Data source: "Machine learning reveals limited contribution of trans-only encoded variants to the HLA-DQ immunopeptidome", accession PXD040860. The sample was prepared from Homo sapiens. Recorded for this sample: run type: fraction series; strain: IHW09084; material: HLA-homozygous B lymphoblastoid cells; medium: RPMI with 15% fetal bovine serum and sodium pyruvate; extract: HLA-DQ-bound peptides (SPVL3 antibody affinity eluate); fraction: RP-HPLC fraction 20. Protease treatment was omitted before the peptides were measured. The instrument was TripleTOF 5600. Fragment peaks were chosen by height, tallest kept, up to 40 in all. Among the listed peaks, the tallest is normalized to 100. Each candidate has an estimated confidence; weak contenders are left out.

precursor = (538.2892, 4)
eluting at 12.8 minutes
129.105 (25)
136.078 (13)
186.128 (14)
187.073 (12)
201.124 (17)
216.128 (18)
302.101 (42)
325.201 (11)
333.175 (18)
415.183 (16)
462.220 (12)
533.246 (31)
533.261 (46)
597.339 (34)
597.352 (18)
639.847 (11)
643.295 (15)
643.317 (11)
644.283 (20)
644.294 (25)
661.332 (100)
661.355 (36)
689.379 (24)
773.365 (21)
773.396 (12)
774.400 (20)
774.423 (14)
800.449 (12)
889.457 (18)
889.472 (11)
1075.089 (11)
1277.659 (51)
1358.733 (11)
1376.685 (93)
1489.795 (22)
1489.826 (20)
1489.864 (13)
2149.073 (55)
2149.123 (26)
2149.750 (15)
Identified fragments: 333.175: y3 +GKE, 462.220: y4 +E, 533.261: y5 +A, 661.332: y6 +Q, 774.400: y7 +I, 661.355: y17^3+, 325.201: b3 +APR, 800.449: b7, 1277.659: b11, 1489.826: b13 +VI, 643.317: y6-H2O, 644.294: y6-NH3, 774.423: y14-H2O^2+, 1358.733: b12-H2O, 136.078: immonium Y
Peptide: APRPYSKQVSYVIQAEGKE, very high
Modifications: none | Calculated mass: 2149.1168 Da | Precursor error: +5.1 ppm | Matched intensity: 40% | Backbone bonds with an ion: 9 of 18 | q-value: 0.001 | Protein's organism: Homo sapiens | Order taken from the database: A1-P2, P4-K7, Q8-Y11, G17-E19